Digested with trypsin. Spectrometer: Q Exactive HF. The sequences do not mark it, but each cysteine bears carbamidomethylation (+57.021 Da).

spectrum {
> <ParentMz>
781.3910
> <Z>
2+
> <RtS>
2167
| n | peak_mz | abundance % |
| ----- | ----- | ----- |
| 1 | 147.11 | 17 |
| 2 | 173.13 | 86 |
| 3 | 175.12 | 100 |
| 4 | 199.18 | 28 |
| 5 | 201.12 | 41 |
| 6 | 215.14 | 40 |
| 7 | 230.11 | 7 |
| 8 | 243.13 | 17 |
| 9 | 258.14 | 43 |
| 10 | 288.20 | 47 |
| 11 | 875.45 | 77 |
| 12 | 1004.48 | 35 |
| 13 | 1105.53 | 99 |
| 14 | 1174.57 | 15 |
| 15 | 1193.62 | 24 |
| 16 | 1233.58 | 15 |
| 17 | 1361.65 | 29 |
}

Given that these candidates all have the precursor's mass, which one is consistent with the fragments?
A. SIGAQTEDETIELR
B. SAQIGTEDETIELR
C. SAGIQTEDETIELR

Option A.

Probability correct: 0.99
Peak annotations:
* 175.12 = y(1)
* 288.20 = y(2)
* 875.45 = y(7)
* 1004.48 = y(8)
* 1105.53 = y(9)
* 1233.58 = y(10)
* 1361.65 = y(12)
* 201.12 = b(2)
* 258.14 = b(3)
* 173.13 = a(2)
* 215.14 = internal TI
* 230.11 = internal QT
* 243.13 = internal IE